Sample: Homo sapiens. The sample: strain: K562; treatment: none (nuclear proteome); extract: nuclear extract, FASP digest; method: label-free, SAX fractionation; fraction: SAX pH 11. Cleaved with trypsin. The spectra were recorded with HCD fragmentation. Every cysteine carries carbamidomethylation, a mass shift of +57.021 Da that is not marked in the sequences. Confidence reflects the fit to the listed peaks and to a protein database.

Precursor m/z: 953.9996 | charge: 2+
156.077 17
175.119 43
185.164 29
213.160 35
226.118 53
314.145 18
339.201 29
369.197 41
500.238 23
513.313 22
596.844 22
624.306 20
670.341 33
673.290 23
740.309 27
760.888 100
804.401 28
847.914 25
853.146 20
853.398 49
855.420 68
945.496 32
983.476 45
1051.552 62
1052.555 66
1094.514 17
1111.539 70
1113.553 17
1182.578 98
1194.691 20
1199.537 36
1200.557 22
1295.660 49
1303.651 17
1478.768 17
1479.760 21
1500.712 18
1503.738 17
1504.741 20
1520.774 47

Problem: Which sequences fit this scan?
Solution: VLSSPQLAQQGQGLMGHR
Assignment confidence: very strong, 99%

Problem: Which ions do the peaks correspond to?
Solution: y(1) (175.12), a(2) (185.16), b(2) (213.16), int PQ (226.12), int QQG (314.15), int PQL (339.20), y(3) (369.20), y(4) (500.24), y(6) (670.34), y(14) 2+ (760.89), y(15) 2+ (804.40), y(16) 2+ (847.91), y(8) (855.42), y(9) (983.48), b(10) (1052.56), y(10)-NH3 (1094.51), y(10) (1111.54), y(11) (1182.58), y(12) (1295.66), y(14)-NH3 (1503.74), y(14)-NH3 13C (1504.74), y(14) (1520.77)

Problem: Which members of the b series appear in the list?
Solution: b2 and b10.

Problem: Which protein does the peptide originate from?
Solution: Histone-lysine N-methyltransferase 2D (KMT2D, O14686), residues 3834 to 3851.